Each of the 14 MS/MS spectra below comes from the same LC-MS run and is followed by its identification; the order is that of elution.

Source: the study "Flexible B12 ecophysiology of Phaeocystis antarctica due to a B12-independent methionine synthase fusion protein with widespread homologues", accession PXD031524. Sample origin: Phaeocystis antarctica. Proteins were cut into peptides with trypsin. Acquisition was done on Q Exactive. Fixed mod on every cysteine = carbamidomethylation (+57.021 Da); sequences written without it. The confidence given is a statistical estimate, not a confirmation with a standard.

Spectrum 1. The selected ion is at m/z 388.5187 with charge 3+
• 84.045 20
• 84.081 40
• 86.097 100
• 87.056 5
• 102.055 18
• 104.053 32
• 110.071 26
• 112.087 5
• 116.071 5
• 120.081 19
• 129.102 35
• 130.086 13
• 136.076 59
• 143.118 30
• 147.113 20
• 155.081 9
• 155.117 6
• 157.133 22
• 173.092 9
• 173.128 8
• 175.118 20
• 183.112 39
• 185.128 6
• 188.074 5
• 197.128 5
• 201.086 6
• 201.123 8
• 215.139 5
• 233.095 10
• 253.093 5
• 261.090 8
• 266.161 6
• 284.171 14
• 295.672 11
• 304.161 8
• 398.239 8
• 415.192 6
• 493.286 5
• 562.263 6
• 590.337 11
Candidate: EVMELYDHK (fairly confident, 90%)
Taxon: Phaeocystis antarctica
Ion assignments: E-H2O immonium (84.05), K-NH3 immonium (84.08), L/I immonium (86.10), a1 (102.06), M immonium (104.05), H immonium (110.07), y1-H2O (129.10), y1-NH3 (130.09), Y immonium (136.08), y1 (147.11), a2 (201.12), ME-CO internal (233.10), DH internal (253.09), ME internal (261.09), y2-H2O (266.16), y2 (284.17), y4 (562.26)

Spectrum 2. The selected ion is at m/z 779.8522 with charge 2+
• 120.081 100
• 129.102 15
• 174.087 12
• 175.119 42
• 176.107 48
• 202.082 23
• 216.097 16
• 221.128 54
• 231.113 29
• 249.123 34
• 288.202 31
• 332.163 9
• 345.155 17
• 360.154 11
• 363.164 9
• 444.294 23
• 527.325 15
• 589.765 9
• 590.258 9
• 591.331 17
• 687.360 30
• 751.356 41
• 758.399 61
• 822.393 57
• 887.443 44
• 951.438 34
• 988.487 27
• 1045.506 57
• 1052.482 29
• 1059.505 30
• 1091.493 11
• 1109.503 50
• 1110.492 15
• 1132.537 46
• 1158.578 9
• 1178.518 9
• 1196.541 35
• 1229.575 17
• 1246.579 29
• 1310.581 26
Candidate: FTNSGTEACM(ox)GVLR (confident, 99%)
Taxon: Phaeocystis antarctica
Ion assignments: F immonium (120.08), NS-CO internal (174.09), y1 (175.12), NS internal (202.08), TN internal (216.10), a2 (221.13), b2-H2O (231.11), b2 (249.12), y2 (288.20), b3-H2O (345.16), b3 (363.16), y4 (444.29), y5-CH4SO (527.33), y11-H2O^2 (589.77), b6-H2O (590.26), y5 (591.33), y6-CH4SO (687.36), y6 (751.36), y7-CH4SO (758.40), y7 (822.39), y8-CH4SO (887.44), y8 (951.44), y9-CH4SO (988.49), y10-CH4SO (1045.51), y9 (1052.48), y10-H2O (1091.49), y10 (1109.50), y11-CH4SO (1132.54), y11-H2O (1178.52), y11 (1196.54), y12-CH4SO (1246.58), y12 (1310.58)

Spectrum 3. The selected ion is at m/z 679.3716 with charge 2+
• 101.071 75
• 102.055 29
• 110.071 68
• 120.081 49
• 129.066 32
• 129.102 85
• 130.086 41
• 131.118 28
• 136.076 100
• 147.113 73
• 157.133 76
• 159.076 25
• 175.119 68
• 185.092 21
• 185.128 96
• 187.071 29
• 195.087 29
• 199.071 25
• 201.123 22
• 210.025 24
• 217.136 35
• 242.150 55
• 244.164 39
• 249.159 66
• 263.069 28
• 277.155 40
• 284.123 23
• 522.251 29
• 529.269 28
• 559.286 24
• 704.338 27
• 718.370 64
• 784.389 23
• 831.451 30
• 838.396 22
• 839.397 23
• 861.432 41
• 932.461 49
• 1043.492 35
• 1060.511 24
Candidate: ALIQAADDADKVK (fairly confident, 90%)
Taxon: Phaeocystis antarctica
Ion assignments: Q immonium (101.07), y1-H2O (129.10), y1-NH3 (130.09), y1 (147.11), a2 (157.13), b2 (185.13), y10-NH3^2 (522.25), y8 (861.43), y9 (932.46), y10-NH3 (1043.49), y10 (1060.51)

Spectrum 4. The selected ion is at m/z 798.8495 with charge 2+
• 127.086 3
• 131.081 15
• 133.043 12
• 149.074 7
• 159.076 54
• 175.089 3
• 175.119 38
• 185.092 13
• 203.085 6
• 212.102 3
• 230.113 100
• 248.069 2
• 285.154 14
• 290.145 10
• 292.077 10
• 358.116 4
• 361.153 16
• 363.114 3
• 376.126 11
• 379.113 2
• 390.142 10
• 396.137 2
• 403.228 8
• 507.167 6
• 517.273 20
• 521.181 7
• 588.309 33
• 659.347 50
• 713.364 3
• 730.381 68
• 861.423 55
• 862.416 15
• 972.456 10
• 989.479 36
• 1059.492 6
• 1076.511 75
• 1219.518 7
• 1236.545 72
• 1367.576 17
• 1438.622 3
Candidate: SAAMCSQMAAANLDR (confident, 99%)
Taxon: Phaeocystis antarctica
Ion assignments: a2 (131.08), C(cam) immonium (133.04), b2 (159.08), AM-CO internal (175.09), y1 (175.12), AM internal (203.09), b3-H2O (212.10), b3 (230.11), CS internal (248.07), y2 (290.15), MC internal (292.08), CSQ-H2O internal (358.12), b4 (361.15), AMC internal (363.11), CSQ internal (376.13), MCS internal (379.11), y3 (403.23), MCSQ internal (507.17), y4 (517.27), b5 (521.18), y5 (588.31), y6 (659.35), y7 (730.38), y8 (861.42), y9-NH3 (972.46), y9 (989.48), y10-NH3 (1059.49), y10 (1076.51), y11-NH3 (1219.52), y11 (1236.55), y12 (1367.58), y13 (1438.62)

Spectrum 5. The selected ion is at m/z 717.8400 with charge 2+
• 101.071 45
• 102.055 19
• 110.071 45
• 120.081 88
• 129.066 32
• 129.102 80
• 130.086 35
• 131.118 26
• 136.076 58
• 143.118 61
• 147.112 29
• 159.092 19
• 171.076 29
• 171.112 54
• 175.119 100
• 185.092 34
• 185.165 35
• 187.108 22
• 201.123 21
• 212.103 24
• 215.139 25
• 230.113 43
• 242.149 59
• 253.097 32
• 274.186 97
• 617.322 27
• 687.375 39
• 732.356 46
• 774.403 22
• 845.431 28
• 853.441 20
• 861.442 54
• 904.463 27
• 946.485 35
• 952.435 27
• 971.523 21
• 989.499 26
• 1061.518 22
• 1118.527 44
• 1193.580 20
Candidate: GATSGDTLDLDDVR (confident, 99%)
Taxon: Phaeocystis antarctica
Ion assignments: a2 (101.07), b2 (129.07), y1 (175.12), b3-H2O (212.10), b3 (230.11), y2 (274.19), y5 (617.32), y6 (732.36), y7 (845.43), y8 (946.49), y9 (1061.52), y10 (1118.53)

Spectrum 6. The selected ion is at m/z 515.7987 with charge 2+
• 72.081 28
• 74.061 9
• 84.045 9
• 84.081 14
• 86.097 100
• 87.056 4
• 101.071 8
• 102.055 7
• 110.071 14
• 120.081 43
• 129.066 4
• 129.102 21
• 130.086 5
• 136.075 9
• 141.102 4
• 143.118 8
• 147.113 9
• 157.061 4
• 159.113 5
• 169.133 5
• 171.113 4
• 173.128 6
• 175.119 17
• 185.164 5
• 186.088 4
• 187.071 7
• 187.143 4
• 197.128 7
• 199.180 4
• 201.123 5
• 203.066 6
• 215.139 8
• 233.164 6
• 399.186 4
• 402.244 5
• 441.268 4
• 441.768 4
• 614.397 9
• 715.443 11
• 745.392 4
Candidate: SDLTVLVQR (confident, 99%)
Taxon: Phaeocystis antarctica
Ion assignments: V immonium (72.08), T immonium (74.06), Q-NH3 immonium (84.05), L/I immonium (86.10), Q immonium (101.07), TV-CO internal (173.13), y1 (175.12), LT-CO internal (187.14), LT-H2O internal (197.13), TV internal (201.12), b2 (203.07), LT internal (215.14), b4-H2O (399.19), y3 (402.24), y5 (614.40), y6 (715.44)

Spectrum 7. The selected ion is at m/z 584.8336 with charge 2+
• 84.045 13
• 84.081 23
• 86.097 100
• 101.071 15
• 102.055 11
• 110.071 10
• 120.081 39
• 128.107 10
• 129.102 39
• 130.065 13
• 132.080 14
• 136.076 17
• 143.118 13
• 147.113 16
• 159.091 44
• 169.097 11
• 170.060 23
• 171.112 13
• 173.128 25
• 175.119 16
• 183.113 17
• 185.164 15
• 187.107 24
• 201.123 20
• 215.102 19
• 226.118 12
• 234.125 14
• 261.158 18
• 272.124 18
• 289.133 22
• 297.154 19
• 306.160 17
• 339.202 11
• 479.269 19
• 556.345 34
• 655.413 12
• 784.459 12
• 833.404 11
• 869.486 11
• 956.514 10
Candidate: VDGLEVPAQIK (confident, 99%)
Taxon: Phaeocystis antarctica
Ion assignments: E-H2O immonium (84.05), K-NH3 immonium (84.08), L/I immonium (86.10), Q immonium (101.07), E immonium (102.06), y1-H2O (129.10), y1 (147.11), a2 (187.11), b2 (215.10), b3 (272.12), PAQ internal (297.15), y5 (556.35), y6 (655.41), y7 (784.46)

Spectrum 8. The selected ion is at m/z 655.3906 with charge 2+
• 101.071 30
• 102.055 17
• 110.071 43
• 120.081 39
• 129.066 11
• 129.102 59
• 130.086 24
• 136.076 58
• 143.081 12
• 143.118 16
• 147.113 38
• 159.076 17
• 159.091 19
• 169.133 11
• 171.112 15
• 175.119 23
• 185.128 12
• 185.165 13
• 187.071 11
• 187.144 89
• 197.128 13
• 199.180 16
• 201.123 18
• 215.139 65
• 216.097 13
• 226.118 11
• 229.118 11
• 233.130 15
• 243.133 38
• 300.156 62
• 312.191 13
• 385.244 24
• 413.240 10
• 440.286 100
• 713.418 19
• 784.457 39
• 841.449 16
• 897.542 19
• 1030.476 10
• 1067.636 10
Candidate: LEGLIAATTPPVK (confident, 99%)
Ion assignments: E immonium (102.06), y1-H2O (129.10), y1-NH3 (130.09), y1 (147.11), a2 (215.14), b2 (243.13), b3 (300.16), a4 (385.24), b4 (413.24), y4 (440.29), y7 (713.42), y8 (784.46), y9 (897.54), y11 (1067.64)

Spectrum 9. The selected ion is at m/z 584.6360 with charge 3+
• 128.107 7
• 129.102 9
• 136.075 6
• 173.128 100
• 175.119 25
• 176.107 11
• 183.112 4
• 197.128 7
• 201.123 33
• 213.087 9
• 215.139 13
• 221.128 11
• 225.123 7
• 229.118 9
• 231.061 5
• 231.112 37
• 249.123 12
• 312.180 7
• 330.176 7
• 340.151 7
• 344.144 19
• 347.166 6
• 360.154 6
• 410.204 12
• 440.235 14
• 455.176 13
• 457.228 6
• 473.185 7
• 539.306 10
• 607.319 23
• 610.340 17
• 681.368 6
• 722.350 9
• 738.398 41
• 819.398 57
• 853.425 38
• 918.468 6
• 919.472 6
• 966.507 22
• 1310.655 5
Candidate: TVELDDLLDGAAVQHR (confident, 99%)
Ion assignments: a2 (173.13), y1 (175.12), b2-H2O (183.11), b2 (201.12), VE internal (229.12), DD internal (231.06), y2 (312.18), LDD internal (344.14), y3 (440.24), VELD internal (457.23), ELDD internal (473.19), y4 (539.31), y5 (610.34), y7 (738.40), y8 (853.43), y9 (966.51)

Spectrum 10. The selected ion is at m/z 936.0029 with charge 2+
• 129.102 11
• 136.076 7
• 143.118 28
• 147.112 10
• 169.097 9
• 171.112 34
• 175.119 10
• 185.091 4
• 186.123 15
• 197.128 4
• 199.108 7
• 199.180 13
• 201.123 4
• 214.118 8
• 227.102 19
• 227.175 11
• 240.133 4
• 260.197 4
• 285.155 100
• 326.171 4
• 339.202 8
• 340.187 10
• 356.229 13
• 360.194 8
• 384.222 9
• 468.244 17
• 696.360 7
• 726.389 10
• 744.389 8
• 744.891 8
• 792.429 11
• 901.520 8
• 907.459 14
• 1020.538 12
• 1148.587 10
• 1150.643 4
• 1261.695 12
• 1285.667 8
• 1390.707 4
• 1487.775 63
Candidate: GINVPELQIDCSALTIK (confident, 99%)
Taxon: Phaeocystis antarctica
Ion assignments: y1-H2O (129.10), a2 (143.12), y1 (147.11), b2 (171.11), NV-CO internal (186.12), VP internal (197.13), PE-CO internal (199.11), NV internal (214.12), PE internal (227.10), y2 (260.20), b3 (285.16), VPE internal (326.17), PEL internal (340.19), a4 (356.23), b4 (384.22), PELQ internal (468.24), y13^2 (744.39), y13^2 M+1 (744.89), y7 (792.43), y8 (907.46), y9 (1020.54), y10 (1148.59), y11 (1261.70), y12 (1390.71), y13 (1487.78)

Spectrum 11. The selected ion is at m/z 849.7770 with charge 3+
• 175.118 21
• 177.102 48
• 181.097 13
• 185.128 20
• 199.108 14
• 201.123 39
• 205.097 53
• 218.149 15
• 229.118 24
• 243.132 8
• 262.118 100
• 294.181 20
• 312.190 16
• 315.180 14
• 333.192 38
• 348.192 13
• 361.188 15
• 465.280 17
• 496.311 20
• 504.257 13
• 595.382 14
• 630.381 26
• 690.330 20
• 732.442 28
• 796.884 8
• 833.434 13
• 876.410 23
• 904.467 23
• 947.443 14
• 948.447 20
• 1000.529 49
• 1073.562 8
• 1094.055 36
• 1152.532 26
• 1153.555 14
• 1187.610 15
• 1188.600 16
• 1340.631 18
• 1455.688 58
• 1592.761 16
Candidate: GFGVPTLIAVHPENDPTGDGLEIAK (fairly confident, 90%)
Taxon: Phaeocystis antarctica
Ion assignments: a2 (177.10), PT-H2O internal (181.10), IA internal (185.13), PT internal (199.11), y2-NH3 (201.12), b2 (205.10), y2 (218.15), LE internal (243.13), b3 (262.12), PTL-H2O internal (294.18), PTL internal (312.19), a4 (333.19), b4 (361.19), PTLIA internal (496.31), PTLIAV internal (595.38), y6 (630.38), y15^2 (796.88), y10 (1000.53), y21^2 (1094.06), y13-H2O (1340.63), y14 (1455.69), y15 (1592.76)

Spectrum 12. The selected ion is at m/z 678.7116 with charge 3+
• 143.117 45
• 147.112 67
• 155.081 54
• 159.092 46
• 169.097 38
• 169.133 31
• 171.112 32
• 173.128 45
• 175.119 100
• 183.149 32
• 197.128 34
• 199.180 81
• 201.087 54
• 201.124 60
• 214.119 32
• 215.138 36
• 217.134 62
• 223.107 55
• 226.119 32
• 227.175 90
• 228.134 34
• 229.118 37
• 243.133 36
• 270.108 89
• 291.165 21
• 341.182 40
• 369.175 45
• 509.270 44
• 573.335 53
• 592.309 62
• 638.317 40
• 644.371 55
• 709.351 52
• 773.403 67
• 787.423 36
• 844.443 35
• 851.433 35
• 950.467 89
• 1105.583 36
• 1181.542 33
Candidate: LLLPPTAAAEAAAAEAAAAAAAK (fairly confident, 90%)
Taxon: Phaeocystis antarctica
Ion assignments: y1 (147.11), a2 (199.18), y2-NH3 (201.12), AAA internal (214.12), b2 (227.18), PTAA internal (341.18), PPTAAA internal (509.27), y7 (573.34), y8 (644.37), y10 (844.44)

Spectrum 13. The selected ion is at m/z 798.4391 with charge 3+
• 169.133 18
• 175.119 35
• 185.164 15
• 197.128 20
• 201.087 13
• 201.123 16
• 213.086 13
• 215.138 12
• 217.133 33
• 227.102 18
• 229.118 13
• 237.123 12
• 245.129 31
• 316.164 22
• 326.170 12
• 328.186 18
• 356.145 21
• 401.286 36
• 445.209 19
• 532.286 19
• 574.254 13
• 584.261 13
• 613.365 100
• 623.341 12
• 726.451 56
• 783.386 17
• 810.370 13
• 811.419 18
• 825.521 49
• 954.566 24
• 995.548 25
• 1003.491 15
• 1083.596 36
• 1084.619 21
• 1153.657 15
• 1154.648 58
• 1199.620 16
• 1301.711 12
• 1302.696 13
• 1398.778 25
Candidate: LVKDPEEIAPFAEEVLPDLIR (confident, 99%)
Ion assignments: y1 (175.12), a2 (185.16), AE internal (201.09), EV-CO internal (201.12), DP internal (213.09), PF-CO internal (217.13), PE internal (227.10), EV internal (229.12), PF internal (245.13), APF internal (316.16), LPD internal (326.17), PEE internal (356.15), y3 (401.29), PFAE internal (445.21), PFAEE internal (574.25), y5 (613.37), y6 (726.45), b7 (811.42), y7 (825.52), y8 (954.57), b9 (995.55), y9 (1083.60), y10 (1154.65), y11 (1301.71), y12 (1398.78)

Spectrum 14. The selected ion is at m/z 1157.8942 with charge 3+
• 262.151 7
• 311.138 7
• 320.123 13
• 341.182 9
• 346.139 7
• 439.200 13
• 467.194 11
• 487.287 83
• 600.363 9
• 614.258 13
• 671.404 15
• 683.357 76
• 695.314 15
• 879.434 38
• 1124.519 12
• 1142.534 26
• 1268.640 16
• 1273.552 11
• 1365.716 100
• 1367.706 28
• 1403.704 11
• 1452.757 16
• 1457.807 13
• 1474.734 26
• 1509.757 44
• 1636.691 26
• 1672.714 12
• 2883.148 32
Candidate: FGDFFGSSPTVMFSEIAAAGSPPAQWDALPTAAK (fairly confident, 90%)
Taxon: Phaeocystis antarctica
Ion assignments: b3 (320.12), PTAA internal (341.18), b4 (467.19), y5 (487.29), y6 (600.36), b5 (614.26), y7 (671.40), y13^2 (683.36), PPAQWD internal (695.31), b11-H2O (1124.52), b11 (1142.53), y12 (1268.64), b12 (1273.55), y13 (1365.72), y14 (1452.76), y15 (1509.76), b15 (1636.69)